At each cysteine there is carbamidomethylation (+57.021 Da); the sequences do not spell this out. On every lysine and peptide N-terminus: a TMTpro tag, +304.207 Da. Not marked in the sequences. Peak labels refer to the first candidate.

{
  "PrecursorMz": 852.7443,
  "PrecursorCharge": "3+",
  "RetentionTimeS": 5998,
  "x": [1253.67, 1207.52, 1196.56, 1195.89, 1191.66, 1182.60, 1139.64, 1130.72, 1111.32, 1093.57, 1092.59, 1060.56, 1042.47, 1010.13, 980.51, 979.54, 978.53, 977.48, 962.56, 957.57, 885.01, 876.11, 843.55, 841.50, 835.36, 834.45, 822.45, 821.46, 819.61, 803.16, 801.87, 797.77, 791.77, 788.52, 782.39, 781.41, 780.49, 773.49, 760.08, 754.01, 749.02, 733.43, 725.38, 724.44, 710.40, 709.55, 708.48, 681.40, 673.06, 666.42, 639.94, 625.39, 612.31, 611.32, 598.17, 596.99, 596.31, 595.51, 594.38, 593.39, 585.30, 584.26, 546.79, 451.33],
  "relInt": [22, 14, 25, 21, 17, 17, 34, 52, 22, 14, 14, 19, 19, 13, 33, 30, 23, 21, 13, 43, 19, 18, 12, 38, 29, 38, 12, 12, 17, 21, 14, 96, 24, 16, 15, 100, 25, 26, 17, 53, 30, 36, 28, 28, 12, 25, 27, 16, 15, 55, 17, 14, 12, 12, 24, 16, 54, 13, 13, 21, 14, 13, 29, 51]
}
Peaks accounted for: y6 625.39, b10-H2O(2+) 666.42, b4 733.43, b11(2+) 749.02, y7 788.52, b13(2+) 841.50, b14-H2O(2+) 876.11, b14(2+) 885.01, b15-H2O(2+) 957.57, b6 977.48, b16(2+) 1010.13, y10 1060.56, b7 1092.59, b18(2+) 1111.32, b19-H2O(2+) 1130.72, b19(2+) 1139.64, b8 1191.66, y11 1207.52
Top hit: ATQQPFDVSAFNASYSDSGLF, very likely
Modified residues: only the fixed ones | Chemical formula: C109[13C]7H167N25[15N]2O38 | Monoisotopic mass: 2555.2141 Da | Mass error: -1.2 ppm | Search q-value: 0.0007 | Protein's organism: Homo sapiens | Measured neutral mass: 2555.211 Da | Specificity: one end was not made by the enzyme

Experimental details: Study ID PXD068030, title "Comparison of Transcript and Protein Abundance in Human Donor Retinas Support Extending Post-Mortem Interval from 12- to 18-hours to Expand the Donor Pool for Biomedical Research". The sample comes from Homo sapiens. Recorded for this sample: material: retina (macular punch inferior to fovea); mixed in multiplex: post-mortem interval 12 h and 18 h, 7 donors; fraction: high pH fraction 26% acetonitrile. The peptides result from digestion with trypsin. The mass spectrometer used was Orbitrap Eclipse, with CID as the fragmentation method. The fragment scans are low resolution (about ±0.5 m/z).